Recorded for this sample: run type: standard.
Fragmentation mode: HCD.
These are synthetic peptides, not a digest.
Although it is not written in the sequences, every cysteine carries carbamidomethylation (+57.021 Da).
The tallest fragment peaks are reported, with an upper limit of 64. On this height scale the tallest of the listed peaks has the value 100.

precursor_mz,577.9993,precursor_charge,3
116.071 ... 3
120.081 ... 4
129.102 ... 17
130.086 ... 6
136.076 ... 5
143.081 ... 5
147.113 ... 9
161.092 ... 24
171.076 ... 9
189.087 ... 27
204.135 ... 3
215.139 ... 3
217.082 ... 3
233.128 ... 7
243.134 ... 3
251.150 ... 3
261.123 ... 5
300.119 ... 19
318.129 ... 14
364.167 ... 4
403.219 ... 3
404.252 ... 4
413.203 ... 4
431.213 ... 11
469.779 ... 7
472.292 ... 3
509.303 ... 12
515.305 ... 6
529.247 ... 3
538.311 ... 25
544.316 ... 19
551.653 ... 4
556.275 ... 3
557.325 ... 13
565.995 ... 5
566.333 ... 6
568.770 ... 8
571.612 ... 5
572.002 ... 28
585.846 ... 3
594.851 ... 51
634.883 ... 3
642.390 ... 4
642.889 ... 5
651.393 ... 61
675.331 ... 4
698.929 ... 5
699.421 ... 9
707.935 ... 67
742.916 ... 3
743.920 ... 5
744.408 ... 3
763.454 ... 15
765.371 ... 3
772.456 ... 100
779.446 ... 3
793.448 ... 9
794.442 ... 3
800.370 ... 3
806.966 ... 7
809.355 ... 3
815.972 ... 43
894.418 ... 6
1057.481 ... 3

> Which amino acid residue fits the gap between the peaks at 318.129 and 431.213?
The match is leucine or isoleucine (L/I): gap 113.084, residue mass 113.084.

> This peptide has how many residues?
The peptide is 15 residues long.

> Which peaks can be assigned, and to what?
147.113 is y1 +K | 404.252 is y4 +TGV | 469.779 is y8++ | 538.311 is y9++ +H | 594.851 is y10++ +L | 651.393 is y11++ +I | 707.935 is y12++ +L | 472.292 is y12+++ | 772.456 is y13++ +E | 515.305 is y13+++ | 815.972 is y14++ +S | 544.316 is y14+++ | 189.087 is b2 +TS | 318.129 is b3 +E | 431.213 is b4 +L | 794.442 is b7 +ILH | 793.448 is b14++ | 129.102 is y1-H2O | 130.086 is y1-NH3 | 585.846 is y10-H2O++ | 642.390 is y11-H2O++ | 698.929 is y12-H2O++ | 699.421 is y12-NH3++ | 763.454 is y13-H2O++ | 806.966 is y14-H2O++ | 171.076 is b2-H2O | 300.119 is b3-H2O | 413.203 is b4-H2O | 161.092 is a2 | 403.219 is a4 | 572.002 is prec-H2O+++ | 215.139 is internal-EL-CO | 217.082 is internal-SE | 243.134 is internal-EL | 251.150 is internal-LH | 642.889 is y11-H2O++ isotope

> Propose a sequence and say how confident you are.
#1 TSELILHQRLHTGVK [99%]